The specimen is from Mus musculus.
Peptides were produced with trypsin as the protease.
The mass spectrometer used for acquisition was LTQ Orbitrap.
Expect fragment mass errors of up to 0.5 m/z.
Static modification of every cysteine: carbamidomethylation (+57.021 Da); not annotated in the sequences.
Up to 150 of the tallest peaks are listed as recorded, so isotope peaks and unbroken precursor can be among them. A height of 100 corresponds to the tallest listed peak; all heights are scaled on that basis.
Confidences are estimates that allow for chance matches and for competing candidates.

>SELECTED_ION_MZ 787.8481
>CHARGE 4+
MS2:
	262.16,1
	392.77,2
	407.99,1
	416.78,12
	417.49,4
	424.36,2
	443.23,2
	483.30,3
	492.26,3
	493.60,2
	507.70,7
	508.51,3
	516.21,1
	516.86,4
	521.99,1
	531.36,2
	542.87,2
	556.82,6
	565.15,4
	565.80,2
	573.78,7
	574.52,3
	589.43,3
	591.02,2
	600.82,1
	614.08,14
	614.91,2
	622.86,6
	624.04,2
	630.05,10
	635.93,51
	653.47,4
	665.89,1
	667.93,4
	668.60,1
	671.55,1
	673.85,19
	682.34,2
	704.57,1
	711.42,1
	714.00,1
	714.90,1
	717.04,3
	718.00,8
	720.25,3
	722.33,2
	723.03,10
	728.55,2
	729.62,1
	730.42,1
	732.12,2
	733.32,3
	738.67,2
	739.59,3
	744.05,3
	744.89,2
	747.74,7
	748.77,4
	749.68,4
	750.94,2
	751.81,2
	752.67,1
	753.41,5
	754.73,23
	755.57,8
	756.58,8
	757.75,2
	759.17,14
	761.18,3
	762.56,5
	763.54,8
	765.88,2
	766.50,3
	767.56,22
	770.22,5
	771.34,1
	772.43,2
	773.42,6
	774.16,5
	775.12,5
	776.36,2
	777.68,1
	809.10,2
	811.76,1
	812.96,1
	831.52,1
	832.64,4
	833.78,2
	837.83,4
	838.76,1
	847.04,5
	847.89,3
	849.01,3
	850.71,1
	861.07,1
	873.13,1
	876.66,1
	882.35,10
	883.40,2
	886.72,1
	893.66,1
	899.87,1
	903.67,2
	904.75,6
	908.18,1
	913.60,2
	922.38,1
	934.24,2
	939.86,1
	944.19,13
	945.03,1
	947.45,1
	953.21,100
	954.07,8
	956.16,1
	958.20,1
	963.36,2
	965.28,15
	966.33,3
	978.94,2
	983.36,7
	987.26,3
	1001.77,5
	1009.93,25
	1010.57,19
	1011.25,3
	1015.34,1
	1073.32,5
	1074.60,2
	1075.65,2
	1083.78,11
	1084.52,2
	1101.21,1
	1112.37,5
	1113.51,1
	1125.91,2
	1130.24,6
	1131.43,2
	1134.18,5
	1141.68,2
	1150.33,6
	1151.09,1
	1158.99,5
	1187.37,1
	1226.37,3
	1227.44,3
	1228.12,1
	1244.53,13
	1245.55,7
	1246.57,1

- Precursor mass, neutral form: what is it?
  That works out to 3147.363 Da: (m/z − 1.00728) × 4.

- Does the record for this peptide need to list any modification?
  Yes, as follows: phosphorylation on S3.

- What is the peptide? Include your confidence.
  * RVS[Phospho]VCAETFNPDEEEEDNDPRVVHPK: very strong, 99%

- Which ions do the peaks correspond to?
  953.21 = y16(2+) | 635.93 = y16(3+) | 1009.93 = y17(2+) | 673.85 = y17(3+) | 965.28 = y24(3+) or b8-H2O | 1244.53 = b10 | 944.19 = y16-H2O(2+) | 416.78 = y7(2+) | 1083.78 = y18(2+) | 882.35 = b7 | 723.03 = y18(3+) | 718.00 = y12(2+) | 763.54 = precursor-H3PO4(4+) | 573.78 = b10-H3PO4(2+) | 1245.55 = b10 iso1 | 983.36 = b8 | 847.04 = y14(2+) | 1134.18 = y19(2+) | 753.41 = b6 | 832.64 = y7 | 516.86 = b9-H3PO4(2+) | 443.23 = b8-H3PO4(2+) | 682.34 = b5 | 883.40 = b7 iso1 | 833.78 = y7 iso1